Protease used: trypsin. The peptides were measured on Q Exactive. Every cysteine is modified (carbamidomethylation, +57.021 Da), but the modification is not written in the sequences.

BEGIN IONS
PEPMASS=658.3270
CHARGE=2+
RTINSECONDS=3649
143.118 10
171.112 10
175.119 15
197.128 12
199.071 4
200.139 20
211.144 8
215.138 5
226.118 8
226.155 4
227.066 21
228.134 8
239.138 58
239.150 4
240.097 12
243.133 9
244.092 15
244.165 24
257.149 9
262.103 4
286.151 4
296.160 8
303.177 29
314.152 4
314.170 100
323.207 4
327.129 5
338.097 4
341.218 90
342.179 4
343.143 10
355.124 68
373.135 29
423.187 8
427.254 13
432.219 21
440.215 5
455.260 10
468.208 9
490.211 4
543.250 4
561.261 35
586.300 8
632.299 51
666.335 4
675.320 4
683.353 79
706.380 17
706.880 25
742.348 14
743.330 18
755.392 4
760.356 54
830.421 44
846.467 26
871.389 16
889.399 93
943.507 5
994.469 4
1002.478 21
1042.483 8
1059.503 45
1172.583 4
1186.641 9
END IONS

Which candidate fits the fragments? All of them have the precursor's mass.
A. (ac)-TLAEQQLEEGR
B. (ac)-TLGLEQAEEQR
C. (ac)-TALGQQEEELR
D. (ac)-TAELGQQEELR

B - (ac)-TLGLEQAEEQR. The counts of b and y ions that match are 4 for A, 14 for B, 3 for C and 2 for D.

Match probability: 99%
Ion assignments: int LG-CO at 143.118, int LG at 171.112, y1 at 175.119, int LE-CO at 215.138, b2-H2O at 239.138, int LE at 243.133, b2 at 257.149, y2-NH3 at 286.151, b3-H2O at 296.160, y2 at 303.177, b3 at 314.170, b4 at 427.254, y3 at 432.219, y4-H2O at 543.250, y4 at 561.261, y5 at 632.299, y6-H2O at 742.348, y6-NH3 at 743.330, b7 at 755.392, y6 at 760.356, y7-H2O at 871.389, y7 at 889.399, y8 at 1002.478, y9-NH3 at 1042.483, y9 at 1059.503, y10 at 1172.583
Probable second peptide in the scan: EDQIFPMNPPK (2+, m/z 658.32): y2 at 244.165, y3 at 341.218, b3 at 373.135, y4 at 455.260, y5 at 586.300, y6 at 683.353, y7 at 830.421, y8 at 943.507